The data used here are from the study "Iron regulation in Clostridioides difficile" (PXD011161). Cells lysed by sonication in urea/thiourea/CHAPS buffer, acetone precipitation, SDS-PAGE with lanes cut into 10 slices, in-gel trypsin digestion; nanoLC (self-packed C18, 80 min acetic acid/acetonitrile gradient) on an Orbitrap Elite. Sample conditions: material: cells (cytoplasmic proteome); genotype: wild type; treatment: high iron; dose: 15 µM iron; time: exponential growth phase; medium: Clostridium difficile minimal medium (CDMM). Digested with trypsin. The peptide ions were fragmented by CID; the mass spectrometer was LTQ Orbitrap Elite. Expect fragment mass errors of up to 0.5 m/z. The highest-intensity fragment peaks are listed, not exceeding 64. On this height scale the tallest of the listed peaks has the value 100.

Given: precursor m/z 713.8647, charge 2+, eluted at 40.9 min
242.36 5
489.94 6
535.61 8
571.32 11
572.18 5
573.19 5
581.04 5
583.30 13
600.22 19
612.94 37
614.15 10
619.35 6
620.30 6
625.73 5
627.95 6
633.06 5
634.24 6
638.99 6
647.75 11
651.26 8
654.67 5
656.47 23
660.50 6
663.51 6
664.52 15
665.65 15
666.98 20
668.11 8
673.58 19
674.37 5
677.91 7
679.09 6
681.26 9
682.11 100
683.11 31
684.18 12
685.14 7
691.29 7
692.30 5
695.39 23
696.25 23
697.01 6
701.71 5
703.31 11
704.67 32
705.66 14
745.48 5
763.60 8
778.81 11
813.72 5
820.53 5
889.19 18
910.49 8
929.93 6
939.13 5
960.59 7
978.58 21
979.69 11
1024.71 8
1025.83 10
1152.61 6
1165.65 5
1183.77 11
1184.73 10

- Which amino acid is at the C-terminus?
  Lysine [K].

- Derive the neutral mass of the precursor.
  Applying (m/z − 1.00728) × 2 yields 1425.715 Da.

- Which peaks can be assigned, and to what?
  489.94 (y9^2), 571.32 (y10^2), 600.22 (y11^2), 656.47 (y12^2), 664.52 (y5 or b7), 704.67 (parent-H2O^2), 763.60 (y6 or b8), 820.53 (y7), 960.59 (y9-H2O), 978.58 (y9), 979.69 (y9 13C), 1165.65 (b11-H2O), 1183.77 (b11), 1184.73 (b11 13C)

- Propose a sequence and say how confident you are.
  * DLGYGTGVYKEPK (0.99)

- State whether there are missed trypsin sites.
  Yes, 1; the enzyme did not cut after K10.

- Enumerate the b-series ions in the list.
  b11.